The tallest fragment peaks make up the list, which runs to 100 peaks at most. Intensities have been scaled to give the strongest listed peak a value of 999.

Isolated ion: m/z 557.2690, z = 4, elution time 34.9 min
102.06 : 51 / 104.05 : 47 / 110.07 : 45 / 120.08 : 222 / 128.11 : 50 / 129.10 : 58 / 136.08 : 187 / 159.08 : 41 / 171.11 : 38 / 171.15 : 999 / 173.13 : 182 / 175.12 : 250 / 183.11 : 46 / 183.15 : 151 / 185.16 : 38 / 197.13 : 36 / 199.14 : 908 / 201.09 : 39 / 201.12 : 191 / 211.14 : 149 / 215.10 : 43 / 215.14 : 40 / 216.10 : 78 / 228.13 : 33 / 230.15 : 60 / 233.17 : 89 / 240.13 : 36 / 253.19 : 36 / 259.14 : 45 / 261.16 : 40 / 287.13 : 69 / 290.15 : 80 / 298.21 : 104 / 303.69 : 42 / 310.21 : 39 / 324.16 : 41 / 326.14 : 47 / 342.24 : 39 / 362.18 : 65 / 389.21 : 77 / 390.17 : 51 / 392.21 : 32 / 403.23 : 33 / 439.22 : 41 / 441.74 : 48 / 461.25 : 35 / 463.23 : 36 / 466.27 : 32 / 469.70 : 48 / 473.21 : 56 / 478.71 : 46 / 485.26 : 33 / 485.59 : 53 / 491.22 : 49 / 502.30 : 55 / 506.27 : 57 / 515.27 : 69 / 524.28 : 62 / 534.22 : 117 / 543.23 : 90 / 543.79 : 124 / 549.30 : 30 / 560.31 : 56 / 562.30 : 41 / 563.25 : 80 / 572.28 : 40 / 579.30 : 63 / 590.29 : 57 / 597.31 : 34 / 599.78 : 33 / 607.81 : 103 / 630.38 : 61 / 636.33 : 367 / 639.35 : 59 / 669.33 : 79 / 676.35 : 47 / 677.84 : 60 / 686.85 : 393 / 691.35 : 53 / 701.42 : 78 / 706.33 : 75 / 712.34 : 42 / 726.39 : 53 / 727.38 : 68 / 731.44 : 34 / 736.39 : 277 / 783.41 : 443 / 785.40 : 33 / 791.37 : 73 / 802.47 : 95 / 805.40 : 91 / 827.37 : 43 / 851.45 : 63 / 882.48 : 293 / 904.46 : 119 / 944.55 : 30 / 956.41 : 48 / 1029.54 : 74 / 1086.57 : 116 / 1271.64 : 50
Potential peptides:
- SVHVTYLNNLEEDDMYKR	fairly confident
Theoretical neutral mass: 2225.0423 Da
Precursor mass error: +2.1 ppm
Matched intensity: 15%
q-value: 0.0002
Neutral mass: 2225.047 Da
Residues whose order the peaks leave open: S1-H3, V4-T5, Y6-N9, Y16-K17
Identified fragments: 102.06 imm. E, 104.05 imm. M, 110.07 imm. H, 136.08 imm. Y, 175.12 y1, 324.16 b3, 466.27 y3, 469.70 y7-H2O²⁺, 478.71 y7²⁺, 506.27 b5-H2O, 524.28 b5, 534.22 y8-H2O²⁺, 543.23 y8²⁺, 562.30 b10-H2O²⁺, 579.30 y4-H2O, 597.31 y4, 599.78 y9²⁺, 669.33 b6-H2O, 691.35 b12-H2O²⁺, 712.34 y5, 827.37 y6, 956.41 y7
Likely also present: VVVTGGAGFVGSHLVDR, 3+, precursor 557.31. Ions: 199.14 b2, 290.15 y2, 298.21 b3, 389.21 y3, 502.30 y4, 639.35 y5, 726.39 y6, 783.41 y7, 882.48 y8, 1029.54 y9, 1086.57 y10, 1271.64 y13

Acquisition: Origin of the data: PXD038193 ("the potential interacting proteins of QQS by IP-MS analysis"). The sample analysed here came from Arabidopsis thaliana. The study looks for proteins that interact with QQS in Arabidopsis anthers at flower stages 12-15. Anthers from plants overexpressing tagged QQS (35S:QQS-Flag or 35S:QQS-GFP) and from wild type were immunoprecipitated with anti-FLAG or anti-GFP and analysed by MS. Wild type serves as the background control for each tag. Sample details: material: anthers; time: flower stage 12-15; genotype: wild type; extract: anti-FLAG immunoprecipitation. The digest was prepared with trypsin. Spectra were recorded on LTQ using HCD fragmentation.